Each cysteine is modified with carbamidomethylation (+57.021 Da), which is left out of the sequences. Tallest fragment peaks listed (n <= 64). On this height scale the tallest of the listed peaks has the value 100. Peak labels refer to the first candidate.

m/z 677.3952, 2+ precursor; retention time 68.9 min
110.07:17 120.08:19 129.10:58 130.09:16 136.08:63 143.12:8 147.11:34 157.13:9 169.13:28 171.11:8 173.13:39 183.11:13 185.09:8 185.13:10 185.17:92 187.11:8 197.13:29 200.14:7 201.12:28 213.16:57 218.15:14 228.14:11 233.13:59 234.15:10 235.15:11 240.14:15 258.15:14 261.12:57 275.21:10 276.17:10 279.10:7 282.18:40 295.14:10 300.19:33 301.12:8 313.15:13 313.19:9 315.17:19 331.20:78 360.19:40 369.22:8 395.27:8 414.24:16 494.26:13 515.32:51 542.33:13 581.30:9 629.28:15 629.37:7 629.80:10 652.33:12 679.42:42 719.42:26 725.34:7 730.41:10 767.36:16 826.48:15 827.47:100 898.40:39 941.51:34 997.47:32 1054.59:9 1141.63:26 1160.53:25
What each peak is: 147.11 (y1); 218.15 (y2); 515.32 (y5); 730.41 (y7); 827.47 (y8); 941.51 (y9); 1054.59 (y10); 1141.63 (y11); 213.16 (b2); 300.19 (b3); 129.10 (y1-H2O); 130.09 (y1-NH3); 200.14 (y2-H2O); 201.12 (y2-NH3); 282.18 (b3-H2O); 395.27 (b4-H2O); 185.17 (a2); 295.14 (int(NPT-H2O)); 313.15 (int(NPT)); 315.17 (int(SLN)); 369.22 (int(PSLA))
Interpretation: LVSLNPTNPSLAK - 0.99
Precursor mass error: +7.0 ppm | Bond coverage: 8 of 12 | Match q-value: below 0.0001 | Taxon: Candida albicans | Precursor neutral mass: 1352.776 Da | Residues the ladder does not order: L1-V2, T7-N8, P9-L11

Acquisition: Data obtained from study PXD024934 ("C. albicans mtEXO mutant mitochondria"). Organism(s): Candida albicans. The sample: material: isolated mitochondria; extract: FASP trypsin digest. The protein sample was treated with trypsin for digestion. Instrument = LTQ Orbitrap Elite; fragmentation = HCD.